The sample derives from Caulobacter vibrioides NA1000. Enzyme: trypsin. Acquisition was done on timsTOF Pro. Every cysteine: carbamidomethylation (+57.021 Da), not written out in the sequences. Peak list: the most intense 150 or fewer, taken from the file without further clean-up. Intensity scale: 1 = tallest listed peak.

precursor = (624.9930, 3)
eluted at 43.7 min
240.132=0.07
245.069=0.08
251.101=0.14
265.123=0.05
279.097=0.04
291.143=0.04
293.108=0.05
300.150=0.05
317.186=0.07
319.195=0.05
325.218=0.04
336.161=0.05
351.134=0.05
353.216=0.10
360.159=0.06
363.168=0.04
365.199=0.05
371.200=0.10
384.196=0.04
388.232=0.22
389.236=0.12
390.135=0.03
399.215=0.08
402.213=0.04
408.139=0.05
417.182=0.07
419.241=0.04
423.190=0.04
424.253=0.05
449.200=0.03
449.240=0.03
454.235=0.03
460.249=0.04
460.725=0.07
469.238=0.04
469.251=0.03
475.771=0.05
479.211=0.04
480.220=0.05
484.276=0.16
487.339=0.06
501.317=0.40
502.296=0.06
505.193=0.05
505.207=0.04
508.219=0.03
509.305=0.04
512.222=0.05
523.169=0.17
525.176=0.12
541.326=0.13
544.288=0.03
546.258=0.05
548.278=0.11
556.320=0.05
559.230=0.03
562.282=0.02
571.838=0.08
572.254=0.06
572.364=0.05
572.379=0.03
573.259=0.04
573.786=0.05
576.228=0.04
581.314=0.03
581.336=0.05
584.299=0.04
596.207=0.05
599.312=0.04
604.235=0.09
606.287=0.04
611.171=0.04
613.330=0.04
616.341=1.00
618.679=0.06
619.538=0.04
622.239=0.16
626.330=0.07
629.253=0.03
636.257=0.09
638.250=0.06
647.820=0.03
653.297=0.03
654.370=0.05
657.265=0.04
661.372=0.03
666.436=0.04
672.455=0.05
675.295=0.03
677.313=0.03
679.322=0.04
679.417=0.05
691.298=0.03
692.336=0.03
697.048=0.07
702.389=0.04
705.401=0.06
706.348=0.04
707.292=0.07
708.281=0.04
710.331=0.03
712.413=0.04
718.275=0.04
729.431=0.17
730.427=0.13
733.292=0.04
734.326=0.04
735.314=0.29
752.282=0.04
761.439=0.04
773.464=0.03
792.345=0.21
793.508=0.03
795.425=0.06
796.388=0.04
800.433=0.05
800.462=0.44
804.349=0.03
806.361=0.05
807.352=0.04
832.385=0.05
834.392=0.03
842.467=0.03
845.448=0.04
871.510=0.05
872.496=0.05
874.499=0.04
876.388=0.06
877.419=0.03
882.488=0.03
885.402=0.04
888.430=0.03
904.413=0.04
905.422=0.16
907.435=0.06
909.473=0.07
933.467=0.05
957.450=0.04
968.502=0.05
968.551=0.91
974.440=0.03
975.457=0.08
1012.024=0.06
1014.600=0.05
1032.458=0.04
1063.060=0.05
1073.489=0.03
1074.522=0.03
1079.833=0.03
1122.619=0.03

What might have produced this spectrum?
1. AVVDYEDLPAAIDIAAAR	0.99

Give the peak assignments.
388.232 y4
501.317 y5
616.341 y6
729.431 y7
800.462 y8
871.510 y9
968.551 y10
541.326 y11++
548.278 b5
677.313 b6
792.345 b7
905.422 b8
371.200 y4-NH3
599.312 y6-NH3
712.413 y7-NH3
475.771 y10-H2O++
279.097 internal DY
408.139 internal DYE
523.169 internal DYED
581.336 internal PAAIDI
389.236 y4 M+1

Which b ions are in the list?
b5, b6, b7 and b8.

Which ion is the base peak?
m/z: 616.341 | Ion: y6 | Description: the last 6 residues (DIAAAR), charge 1+

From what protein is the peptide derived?
Xanthine dehydrogenase large subunit (CCNA_02701, A0A0H3CAI4), residues 130 to 147.

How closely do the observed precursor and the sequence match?
Computed m/z 624.9949, giving -3.1 ppm error.